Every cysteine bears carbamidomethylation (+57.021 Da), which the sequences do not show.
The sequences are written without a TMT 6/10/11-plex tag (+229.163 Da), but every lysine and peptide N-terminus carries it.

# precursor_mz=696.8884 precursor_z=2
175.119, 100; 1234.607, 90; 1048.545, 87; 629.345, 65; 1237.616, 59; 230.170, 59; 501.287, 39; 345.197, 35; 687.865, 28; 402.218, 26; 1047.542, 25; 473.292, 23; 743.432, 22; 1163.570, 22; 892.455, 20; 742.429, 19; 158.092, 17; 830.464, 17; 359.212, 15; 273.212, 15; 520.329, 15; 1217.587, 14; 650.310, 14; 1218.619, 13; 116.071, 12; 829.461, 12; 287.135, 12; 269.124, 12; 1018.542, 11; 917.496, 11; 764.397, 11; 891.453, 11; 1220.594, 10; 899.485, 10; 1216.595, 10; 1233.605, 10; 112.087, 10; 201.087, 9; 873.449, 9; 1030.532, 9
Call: EITNADGSK (very likely, 90%)
Mods: only the fixed ones; Elemental formula: C53[13C]8H103N13[15N]2O21; Calculated mass: 1391.7662 Da; Mass error: -2.8 ppm; Cleavages seen: 2 of 8; Protein match: Spindle assembly abnormal 4 (Sas-4, Q9VI72); Order not fixed by the main ion series: I2-D6, G7-K9
Ion assignments: [(230.170, "intact tag"), (359.212, "b1"), (520.329, "y3"), (873.449, "b6")]

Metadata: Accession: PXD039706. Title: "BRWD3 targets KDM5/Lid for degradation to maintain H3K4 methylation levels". Sampled organism(s): Drosophila melanogaster. Digestion enzyme: trypsin. Acquired on Orbitrap Fusion with HCD.